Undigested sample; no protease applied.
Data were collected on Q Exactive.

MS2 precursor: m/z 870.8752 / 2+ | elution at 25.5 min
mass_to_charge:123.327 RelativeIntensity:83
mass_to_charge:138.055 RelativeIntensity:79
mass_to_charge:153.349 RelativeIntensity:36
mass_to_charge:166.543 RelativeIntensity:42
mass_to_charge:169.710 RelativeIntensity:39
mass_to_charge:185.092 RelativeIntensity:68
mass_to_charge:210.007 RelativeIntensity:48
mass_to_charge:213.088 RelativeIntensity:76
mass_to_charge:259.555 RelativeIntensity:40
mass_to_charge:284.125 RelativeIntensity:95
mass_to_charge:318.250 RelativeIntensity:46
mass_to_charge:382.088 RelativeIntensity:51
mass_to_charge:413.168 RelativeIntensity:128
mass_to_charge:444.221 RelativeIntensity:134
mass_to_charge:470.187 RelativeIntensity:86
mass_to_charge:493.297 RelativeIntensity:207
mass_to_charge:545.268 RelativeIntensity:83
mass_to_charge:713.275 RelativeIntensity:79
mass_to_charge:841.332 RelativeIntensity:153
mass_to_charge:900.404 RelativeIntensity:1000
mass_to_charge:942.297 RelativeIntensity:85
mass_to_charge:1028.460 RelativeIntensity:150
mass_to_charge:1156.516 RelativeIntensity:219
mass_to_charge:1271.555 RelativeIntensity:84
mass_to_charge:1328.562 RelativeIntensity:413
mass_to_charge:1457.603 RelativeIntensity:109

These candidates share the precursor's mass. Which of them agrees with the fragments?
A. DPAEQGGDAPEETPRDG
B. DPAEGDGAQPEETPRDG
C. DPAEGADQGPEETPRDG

B

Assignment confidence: 0.99
Fragment matches: a2 at 185.092; b2 at 213.088; b3 at 284.125; b4 at 413.168; y4 at 444.221; b5 at 470.187; y5 at 545.268; b8 at 713.275; b9 at 841.332; y8 at 900.404; y9 at 1028.460; y11 at 1156.516; y12 at 1271.555; y13 at 1328.562; y14 at 1457.603